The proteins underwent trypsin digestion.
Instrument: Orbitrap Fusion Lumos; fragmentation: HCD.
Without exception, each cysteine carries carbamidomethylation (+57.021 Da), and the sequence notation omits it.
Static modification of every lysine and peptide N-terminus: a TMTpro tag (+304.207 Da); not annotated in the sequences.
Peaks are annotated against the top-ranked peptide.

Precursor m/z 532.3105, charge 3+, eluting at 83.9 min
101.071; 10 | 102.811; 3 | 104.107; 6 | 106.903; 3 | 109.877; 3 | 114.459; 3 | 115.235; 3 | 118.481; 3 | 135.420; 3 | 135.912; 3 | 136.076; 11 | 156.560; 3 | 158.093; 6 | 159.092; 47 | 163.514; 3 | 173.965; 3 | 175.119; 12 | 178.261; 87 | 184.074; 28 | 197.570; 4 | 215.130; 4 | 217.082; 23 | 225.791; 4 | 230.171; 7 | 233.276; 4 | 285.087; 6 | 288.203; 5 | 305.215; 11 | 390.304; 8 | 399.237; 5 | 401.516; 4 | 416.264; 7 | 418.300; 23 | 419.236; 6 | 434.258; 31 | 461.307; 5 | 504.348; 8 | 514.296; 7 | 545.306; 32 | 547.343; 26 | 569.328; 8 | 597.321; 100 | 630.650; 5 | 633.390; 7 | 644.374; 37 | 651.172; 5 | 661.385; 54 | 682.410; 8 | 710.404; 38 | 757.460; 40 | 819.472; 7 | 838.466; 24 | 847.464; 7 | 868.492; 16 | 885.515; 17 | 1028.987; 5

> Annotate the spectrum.
b2+ (597.32); y6+ (757.46); b3+ (710.40); y5+ (644.37); y4+ (545.31); b1+ (434.26); b4+ (838.47); y7+ (885.52); y7-NH3+ (868.49); y1+ (175.12); tag ion (305.22); immonium Y (136.08); immonium Q (101.07); a3+ (682.41); a2+ (569.33); y3+ (416.26); y1-NH3+ (158.09); y2+ (288.20); y3-NH3+ (399.24)

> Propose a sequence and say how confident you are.
EYIQLVEQLR [very high, 99%]

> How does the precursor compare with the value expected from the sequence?
Computed m/z 532.3090, giving +2.9 ppm error.

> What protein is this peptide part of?
Very low-density lipoprotein receptor (Vldlr, P98156), residues 460 to 469.